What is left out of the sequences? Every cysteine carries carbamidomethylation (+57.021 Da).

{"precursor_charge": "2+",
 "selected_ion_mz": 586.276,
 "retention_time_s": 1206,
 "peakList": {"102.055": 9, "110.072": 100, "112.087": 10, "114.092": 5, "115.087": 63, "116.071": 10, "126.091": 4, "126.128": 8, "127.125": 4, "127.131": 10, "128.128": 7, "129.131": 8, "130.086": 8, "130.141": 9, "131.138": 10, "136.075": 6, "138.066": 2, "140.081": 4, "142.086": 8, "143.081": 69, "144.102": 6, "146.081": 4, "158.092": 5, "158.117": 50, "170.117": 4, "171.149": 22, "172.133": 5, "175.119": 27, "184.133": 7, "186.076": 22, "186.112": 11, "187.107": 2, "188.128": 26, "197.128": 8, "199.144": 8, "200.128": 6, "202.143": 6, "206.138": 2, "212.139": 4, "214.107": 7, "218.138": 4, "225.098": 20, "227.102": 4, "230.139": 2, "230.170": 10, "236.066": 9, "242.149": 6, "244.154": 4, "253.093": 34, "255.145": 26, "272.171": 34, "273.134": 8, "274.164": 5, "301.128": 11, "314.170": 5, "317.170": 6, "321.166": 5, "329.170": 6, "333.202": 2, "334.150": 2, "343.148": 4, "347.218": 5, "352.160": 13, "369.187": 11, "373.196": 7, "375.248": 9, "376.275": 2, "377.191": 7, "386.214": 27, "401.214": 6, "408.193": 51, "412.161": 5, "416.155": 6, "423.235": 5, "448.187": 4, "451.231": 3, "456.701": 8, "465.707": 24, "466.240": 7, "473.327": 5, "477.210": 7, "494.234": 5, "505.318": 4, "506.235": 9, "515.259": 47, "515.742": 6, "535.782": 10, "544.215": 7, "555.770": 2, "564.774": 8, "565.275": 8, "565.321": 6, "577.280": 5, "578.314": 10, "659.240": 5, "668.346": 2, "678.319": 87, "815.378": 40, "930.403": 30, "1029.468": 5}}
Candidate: [Carbamyl]-VVDHYENPR
Reliability: 0.99
Alternatives: none
Formula: C50H74N16O17; Calculated monoisotopic mass: 1170.5418 Da; Intensity explained: 62%; Neutral mass: 1170.537 Da; Residues whose order the peaks leave open: none
Matched peaks: {"Imm-E": 102.055, "Imm-H": 110.072, "Imm-R-NH3": 112.087, "a_1+": 115.087, "Imm-Y": 136.075, "b_1+": 143.081, "y_1-NH3+": 158.092, "y_1+": 175.119, "internal-DH-CO": 225.098, "b_2+": 242.149, "internal-DH": 253.093, "y_2-NH3+": 255.145, "y_2+": 272.171, "internal-HY-CO": 273.134, "internal-HY": 301.128, "internal-VDH": 352.160, "y_3-NH3+": 369.187, "y_3+": 386.214, "y_6++": 408.193, "internal-DHY": 416.155, "y_7-H2O++": 456.701, "y_7++": 465.707, "a_4+": 466.240, "b_4+": 494.234, "y_8-H2O++": 506.235, "y_4+": 515.259, "internal-HYEN": 544.215, "y_5+": 678.319, "y_6+": 815.378, "y_7+": 930.403, "y_8+": 1029.468}

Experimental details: The sample analysed here came from Homo sapiens. FASP tryptic digestion, TMT-10plex labelling, pooled and separated by HiRIEF isoelectric focusing (IPG strips), fractions run on nano C18 LC with Q Exactive, HCD MS/MS top 5. Conditions of this sample: strain: U1810; material: lung cancer cell line cells; time: 32 h after transfection; method: TMT-10plex, HiRIEF, Q Exactive. The protease used was trypsin. The fragmentation method was HCD.